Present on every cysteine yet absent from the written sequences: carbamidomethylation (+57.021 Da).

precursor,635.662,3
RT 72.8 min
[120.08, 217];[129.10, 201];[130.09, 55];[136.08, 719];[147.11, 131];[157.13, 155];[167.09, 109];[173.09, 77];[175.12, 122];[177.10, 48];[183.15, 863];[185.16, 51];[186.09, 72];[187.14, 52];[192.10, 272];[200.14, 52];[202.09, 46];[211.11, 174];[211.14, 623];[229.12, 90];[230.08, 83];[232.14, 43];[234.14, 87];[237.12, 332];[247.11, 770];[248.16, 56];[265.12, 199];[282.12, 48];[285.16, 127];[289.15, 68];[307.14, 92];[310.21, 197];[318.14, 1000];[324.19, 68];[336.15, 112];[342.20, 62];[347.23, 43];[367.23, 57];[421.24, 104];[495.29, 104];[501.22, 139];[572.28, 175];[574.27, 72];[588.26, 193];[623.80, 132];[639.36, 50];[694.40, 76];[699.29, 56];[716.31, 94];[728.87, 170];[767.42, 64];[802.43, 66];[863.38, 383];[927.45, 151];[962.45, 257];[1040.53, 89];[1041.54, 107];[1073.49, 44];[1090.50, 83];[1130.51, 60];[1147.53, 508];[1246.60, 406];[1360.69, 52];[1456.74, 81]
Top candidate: YTAIPIVGQVFQSHCKG (confidence 99%)
Chemical formula: C86H133N23O24S | Calculated mass: 1903.9615 Da | Cleavages seen: 11 of 16 | Source protein: Microsomal triglyceride transfer protein large subunit (MTTP, P55157) | Protein positions: 284-300 | Neutral mass: 1903.964 Da | Order not shown by the fragments: Y1-T2, P5-I6, H14-G17
Ion assignments:
120.08,imm. F
136.08,imm. Y
173.09,internal TA
183.15,internal IP-CO
186.09,internal GQ
211.14,internal IP
237.12,a2
247.11,b2-H2O
265.12,b2
285.16,internal VGQ
310.21,internal PIV
318.14,b3-H2O
336.15,b3
367.23,internal PIVG
495.29,internal PIVGQ
501.22,y4
574.27,y10 2+
588.26,y5
623.80,y11 2+
699.29,y6-NH3
716.31,y6
728.87,y13 2+
863.38,y7
962.45,y8
1073.49,y9-NH3
1090.50,y9
1130.51,y10-NH3
1147.53,y10
1246.60,y11
1456.74,y13

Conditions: The sample originates from Homo sapiens. Experimental condition: clinical group: histologically normal; time: adult; material: liver; extract: SDS-PAGE gel protein fractionation; method: gel fractionation, LTQ Orbitrap Elite; fraction: 06. Fragmentation type: HCD.